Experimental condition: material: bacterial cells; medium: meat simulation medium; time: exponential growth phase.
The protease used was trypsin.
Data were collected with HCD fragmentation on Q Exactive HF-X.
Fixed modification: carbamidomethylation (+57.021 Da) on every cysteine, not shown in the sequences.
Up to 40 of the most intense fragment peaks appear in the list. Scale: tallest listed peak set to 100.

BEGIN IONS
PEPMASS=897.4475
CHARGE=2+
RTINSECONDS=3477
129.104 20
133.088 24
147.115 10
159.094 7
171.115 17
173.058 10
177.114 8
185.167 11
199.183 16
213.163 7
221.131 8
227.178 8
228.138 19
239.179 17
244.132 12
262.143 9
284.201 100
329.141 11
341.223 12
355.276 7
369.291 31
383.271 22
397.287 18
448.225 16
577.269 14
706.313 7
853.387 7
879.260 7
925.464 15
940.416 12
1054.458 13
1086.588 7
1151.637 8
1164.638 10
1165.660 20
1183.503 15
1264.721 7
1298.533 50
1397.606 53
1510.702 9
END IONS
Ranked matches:
  IGLIVDENSFEEWDK	99%
Modified residues: none
Chemical formula: C81H120N18O28
Bonds covered: 13 of 14
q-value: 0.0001
From protein: Acetyl-coenzyme A carboxylase carboxyl transferase subunit beta (accD, A0AAW8REC1)
Residues: 68-82
Protein's organism: Carnobacterium divergens
Precursor neutral mass: 1792.880 Da
Peak annotations: 129.104 y1-H2O, 147.115 y1, 159.094 immonium W, 171.115 b2, 185.167 IV-CO internal, 199.183 LI-CO internal, 213.163 IV internal, 227.178 LI internal, 244.132 y2-H2O, 262.143 y2, 284.201 b3, 369.291 a4, 383.271 GLIV internal, 397.287 b4, 448.225 y3, 577.269 y4, 706.313 y5, 853.387 y6, 940.416 y7, 1054.458 y8, 1183.503 y9, 1298.533 y10, 1397.606 y11, 1510.702 y12